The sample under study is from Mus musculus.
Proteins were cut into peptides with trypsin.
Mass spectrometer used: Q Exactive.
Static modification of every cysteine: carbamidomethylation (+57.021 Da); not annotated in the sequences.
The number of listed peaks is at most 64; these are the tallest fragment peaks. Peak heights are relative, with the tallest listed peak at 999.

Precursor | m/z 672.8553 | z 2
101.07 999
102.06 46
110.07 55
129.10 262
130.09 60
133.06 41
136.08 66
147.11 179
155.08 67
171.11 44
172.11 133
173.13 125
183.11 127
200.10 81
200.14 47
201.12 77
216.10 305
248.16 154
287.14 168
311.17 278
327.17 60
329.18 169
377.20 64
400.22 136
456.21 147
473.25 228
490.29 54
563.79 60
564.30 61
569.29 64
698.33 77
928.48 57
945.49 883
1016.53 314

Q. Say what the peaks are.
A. 147.11 is y1 +K, 248.16 is y2 +T, 377.20 is y3 +E, 490.29 is y4 +L, 945.49 is y8, 473.25 is y8(2+), 1016.53 is y9 +A, 201.12 is b2 +LS, 329.18 is b3 +Q, 400.22 is b4 +A, 129.10 is y1-H2O, 130.09 is y1-NH3, 563.79 is y10-H2O(2+), 183.11 is b2-H2O, 311.17 is b3-H2O, 173.13 is a2, 172.11 is internal QA-CO, 200.10 is internal QA, 216.10 is internal SQ, 287.14 is internal SQA, 327.17 is internal PTQ, 456.21 is internal PTQE, 569.29 is internal PTQEL, 101.07 is Imm-Q, 102.06 is Imm-E

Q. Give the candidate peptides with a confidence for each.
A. LSQAPTQELETK
Chance of being right: 0.99